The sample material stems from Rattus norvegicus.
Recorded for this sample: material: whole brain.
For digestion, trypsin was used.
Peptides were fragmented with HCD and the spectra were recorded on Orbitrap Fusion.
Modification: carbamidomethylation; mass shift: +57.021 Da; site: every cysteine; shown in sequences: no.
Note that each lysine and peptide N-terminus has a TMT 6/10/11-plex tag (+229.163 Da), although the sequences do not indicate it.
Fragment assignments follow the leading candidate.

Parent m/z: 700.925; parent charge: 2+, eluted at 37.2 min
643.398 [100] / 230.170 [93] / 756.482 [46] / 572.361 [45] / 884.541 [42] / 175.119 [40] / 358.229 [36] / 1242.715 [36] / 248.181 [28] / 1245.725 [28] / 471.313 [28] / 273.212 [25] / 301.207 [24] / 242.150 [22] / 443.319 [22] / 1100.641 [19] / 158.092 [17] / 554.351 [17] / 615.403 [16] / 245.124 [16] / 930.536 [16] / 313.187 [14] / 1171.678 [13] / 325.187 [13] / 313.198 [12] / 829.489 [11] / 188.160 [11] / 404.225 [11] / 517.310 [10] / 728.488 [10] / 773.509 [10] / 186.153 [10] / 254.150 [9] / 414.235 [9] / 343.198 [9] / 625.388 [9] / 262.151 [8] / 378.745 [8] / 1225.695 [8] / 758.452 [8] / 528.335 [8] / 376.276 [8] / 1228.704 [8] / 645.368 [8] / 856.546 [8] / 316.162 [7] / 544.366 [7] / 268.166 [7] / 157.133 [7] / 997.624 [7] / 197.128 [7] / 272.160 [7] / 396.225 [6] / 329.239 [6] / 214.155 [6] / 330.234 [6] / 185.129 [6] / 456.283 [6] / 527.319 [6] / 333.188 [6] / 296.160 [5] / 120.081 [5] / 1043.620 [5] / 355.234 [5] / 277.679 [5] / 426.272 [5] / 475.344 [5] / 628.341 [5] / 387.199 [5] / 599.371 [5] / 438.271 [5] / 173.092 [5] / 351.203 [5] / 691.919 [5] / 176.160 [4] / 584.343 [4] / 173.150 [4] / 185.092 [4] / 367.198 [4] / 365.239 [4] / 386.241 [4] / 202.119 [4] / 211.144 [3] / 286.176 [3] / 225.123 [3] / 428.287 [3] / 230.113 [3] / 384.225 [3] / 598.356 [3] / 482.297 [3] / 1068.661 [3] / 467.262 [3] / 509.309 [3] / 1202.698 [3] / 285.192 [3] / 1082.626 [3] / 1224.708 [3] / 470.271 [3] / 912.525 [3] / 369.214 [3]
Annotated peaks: y1 175.119, y2 262.151, y3 333.188, y4 404.225, y5 517.310, y6 645.368, y7 758.452, y8 829.489, y9 930.536, y10 1043.620, y11 1100.641, b1 301.207, b2 358.229, b3 471.313, b4 572.361, b5 643.398, b6 756.482, b7 884.541, b8 997.624, b9 1068.661, y1-NH3 158.092, y2-NH3 245.124, y3-NH3 316.162, y4-NH3 387.199, y6-NH3 628.341, y9-H2O 912.525, y11-H2O 1082.626, b4-H2O 554.351, b5-H2O 625.388, a1 273.212, a2 330.234, a3 443.319, a4 544.366, a5 615.403, a6 728.488, a7 856.546, precursor-H2O²⁺ 691.919, internal AL-CO 157.133, internal TA 173.092, internal AL 185.129, internal LQ-CO 214.155, internal AAS 230.113, internal LQ 242.150, internal GLT-H2O 254.150, internal LTA-H2O 268.166, internal GLT 272.160, internal LTA 286.176, internal ALQ 313.187, internal GLTA 343.198, internal LQL 355.234, internal QLAA 384.225, internal TALQ 414.235, internal ALQL 426.272, cleaved tag 230.170
Top hit: AGLTALQLAASR
Estimated confidence: very high, 99%
Molecular formula: C58[13C]4H110N17[15N]O18; Calculated mass: 1399.8350 Da; Source protein: Ankyrin repeat domain 63 (Ankrd63, A0A8I6AAG2); Taxon: Rattus norvegicus; Measured neutral mass: 1399.835 Da